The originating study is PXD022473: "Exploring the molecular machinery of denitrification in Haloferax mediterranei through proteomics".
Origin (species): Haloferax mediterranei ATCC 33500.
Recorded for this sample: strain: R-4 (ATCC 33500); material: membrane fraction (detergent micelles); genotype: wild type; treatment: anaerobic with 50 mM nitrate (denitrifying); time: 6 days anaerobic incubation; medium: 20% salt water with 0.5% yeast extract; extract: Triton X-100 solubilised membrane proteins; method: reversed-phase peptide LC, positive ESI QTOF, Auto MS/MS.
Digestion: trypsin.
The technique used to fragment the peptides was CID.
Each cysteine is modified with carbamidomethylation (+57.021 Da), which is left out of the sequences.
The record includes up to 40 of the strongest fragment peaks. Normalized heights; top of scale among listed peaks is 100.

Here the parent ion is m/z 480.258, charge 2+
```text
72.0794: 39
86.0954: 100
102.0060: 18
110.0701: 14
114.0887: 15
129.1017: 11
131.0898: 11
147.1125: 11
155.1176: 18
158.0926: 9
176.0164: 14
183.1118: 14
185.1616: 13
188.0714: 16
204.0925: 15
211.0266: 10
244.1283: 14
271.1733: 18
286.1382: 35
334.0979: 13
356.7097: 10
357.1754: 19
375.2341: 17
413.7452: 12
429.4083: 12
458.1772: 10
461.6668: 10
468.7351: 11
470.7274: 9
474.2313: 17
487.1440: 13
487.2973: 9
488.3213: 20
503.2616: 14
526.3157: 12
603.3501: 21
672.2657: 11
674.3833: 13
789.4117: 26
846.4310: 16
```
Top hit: LGDADISIR
Assignment confidence: 90%
Calculated monoisotopic mass: 958.5084 Da; Matched intensity: 43%; Backbone bonds with an ion: 6 of 8; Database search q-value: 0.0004; Source protein: Amino acid-binding protein (HFX_2978, I3R8T2); Location: 116-124; Neutral mass: 958.501 Da
Matched peaks:
imm. L/I 86.10
y1-NH3 158.09
y2-NH3 271.17
b3 286.14
b4 357.18
y3 375.23
y4 488.32
y5 603.35
y6 674.38
y7 789.41
y8 846.43